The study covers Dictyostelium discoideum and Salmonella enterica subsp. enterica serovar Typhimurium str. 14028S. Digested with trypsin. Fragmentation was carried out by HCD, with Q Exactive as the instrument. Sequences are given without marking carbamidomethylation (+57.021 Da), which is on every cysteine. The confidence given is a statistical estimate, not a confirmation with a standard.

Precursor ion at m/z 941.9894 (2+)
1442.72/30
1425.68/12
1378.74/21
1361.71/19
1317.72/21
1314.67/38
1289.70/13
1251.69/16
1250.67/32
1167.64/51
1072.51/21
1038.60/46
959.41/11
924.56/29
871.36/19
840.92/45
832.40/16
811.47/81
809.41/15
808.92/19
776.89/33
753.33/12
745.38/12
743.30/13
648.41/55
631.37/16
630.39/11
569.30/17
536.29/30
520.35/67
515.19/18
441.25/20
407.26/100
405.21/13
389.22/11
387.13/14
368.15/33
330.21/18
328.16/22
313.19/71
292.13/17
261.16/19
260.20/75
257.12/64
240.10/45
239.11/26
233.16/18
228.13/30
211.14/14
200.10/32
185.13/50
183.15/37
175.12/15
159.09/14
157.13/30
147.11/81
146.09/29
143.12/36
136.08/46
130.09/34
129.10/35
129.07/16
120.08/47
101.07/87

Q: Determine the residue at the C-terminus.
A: Lysine, symbol K.

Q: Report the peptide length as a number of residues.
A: Number of residues: 15.

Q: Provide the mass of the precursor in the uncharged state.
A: Multiplying (m/z − 1.00728) by 2 gives a neutral mass of 1881.964 Da.

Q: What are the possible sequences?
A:
1. IAQQQM[Oxidation]ENLYQLFIK (prob. 99%)

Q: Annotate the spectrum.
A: 407.26 = y3+; 101.07 = immonium Q; 147.11 = y1+; 811.47 = y6+; 260.20 = y2+; 313.19 = b3+; 520.35 = y4+; 257.12 = int QQ; 648.41 = y5+; 1167.64 = y9+; 185.13 = b2+; 120.08 = immonium F; 1038.60 = y8+; 136.08 = immonium Y; 840.92 = y13-H2O++; 1314.67 = y10+; 129.10 = y1-H2O+; 130.09 = y1-NH3+; 776.89 = y12-H2O++; 200.10 = int AQ; 1250.67 = y10-CH4SO+; 228.13 = int NL; 157.13 = a2+; 1442.72 = y11+; 924.56 = y7+; 328.16 = int AQQ; 1072.51 = b9+; 1378.74 = y11-CH4SO+; 441.25 = b4+; 261.16 = int LF; 233.16 = int LF-CO; 292.13 = int YQ; 569.30 = b5+; 631.37 = y5-NH3+; 405.21 = int LYQ; 389.22 = int QLF

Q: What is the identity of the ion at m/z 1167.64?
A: m/z 1167.64 corresponds to y9+, i.e. the last 9 residues (ENLYQLFIK), charge 1+.

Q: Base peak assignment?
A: At m/z 407.26 the ion is y3+, which denotes the last 3 residues (FIK), charge 1+.

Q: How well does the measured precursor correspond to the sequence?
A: The calculated m/z equals 941.9902; accordingly, the error equals -0.9 ppm.